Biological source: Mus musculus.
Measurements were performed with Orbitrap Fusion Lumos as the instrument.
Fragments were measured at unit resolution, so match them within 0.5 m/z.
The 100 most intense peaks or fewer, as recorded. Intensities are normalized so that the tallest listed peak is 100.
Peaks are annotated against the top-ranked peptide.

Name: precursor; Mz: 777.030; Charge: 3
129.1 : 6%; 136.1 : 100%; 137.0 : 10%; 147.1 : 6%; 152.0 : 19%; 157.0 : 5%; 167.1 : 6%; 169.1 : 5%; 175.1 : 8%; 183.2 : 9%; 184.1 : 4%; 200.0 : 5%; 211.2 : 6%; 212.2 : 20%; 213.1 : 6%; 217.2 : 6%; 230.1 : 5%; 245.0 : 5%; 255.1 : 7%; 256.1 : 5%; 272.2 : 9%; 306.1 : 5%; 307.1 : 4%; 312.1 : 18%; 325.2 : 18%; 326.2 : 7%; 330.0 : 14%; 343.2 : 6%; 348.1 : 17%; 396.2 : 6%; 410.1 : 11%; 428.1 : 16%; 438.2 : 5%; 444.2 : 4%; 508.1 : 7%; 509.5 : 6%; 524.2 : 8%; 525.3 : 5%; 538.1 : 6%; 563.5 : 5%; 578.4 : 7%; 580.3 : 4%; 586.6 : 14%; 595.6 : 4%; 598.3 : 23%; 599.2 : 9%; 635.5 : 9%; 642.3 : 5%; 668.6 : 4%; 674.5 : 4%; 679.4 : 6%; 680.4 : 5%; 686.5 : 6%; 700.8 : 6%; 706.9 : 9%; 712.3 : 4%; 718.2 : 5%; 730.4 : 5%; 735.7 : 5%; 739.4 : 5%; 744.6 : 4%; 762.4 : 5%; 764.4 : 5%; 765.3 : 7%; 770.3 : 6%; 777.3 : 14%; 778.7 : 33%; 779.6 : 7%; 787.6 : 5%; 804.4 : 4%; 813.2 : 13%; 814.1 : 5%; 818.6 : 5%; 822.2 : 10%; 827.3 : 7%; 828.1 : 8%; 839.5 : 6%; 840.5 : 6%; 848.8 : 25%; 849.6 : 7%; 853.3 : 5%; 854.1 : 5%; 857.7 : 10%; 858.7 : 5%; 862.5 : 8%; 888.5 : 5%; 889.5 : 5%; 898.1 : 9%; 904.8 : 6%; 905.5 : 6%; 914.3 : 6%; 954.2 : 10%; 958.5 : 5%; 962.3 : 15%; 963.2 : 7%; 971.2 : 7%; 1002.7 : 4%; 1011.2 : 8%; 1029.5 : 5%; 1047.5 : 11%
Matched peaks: 175.1 [y1], 272.2 [y2], 343.2 [y3], 444.2 [y4], 598.3 [y6], 765.3 [y7], 635.5 [y12(2+)], 211.2 [b2], 325.2 [b3], 438.2 [b4], 764.4 [y8-H3PO4], 586.6 [y12-H3PO4(2+)], 954.2 [y19-H3PO4(2+)], 578.4 [b6-H3PO4], 762.4 [b8-H3PO4], 183.2 [a2], 706.9 [y21-H3PO4(3+) or y20(3+)], 599.2 [y6 isotope]
Ranked matches:
1. LPNLAS(ph)PSAEGPPRPS(ph)PGTAPR, probability 85%
2. LPNLASPS(ph)AEGPPRPS(ph)PGTAPR, probability 15%
The peaks do not settle the modification site.
Modified residues: phosphorylation on S6 and phosphorylation on S16; Chemical formula: C94H155N29O36P2; Share of listed intensity explained: 18%; Bond coverage: 10 of 21; From protein: Target of Myb1 membrane trafficking protein (Tom1, O88746); Residues the ladder does not order: L1-P2, A5-E10, G11-P15, P17-G18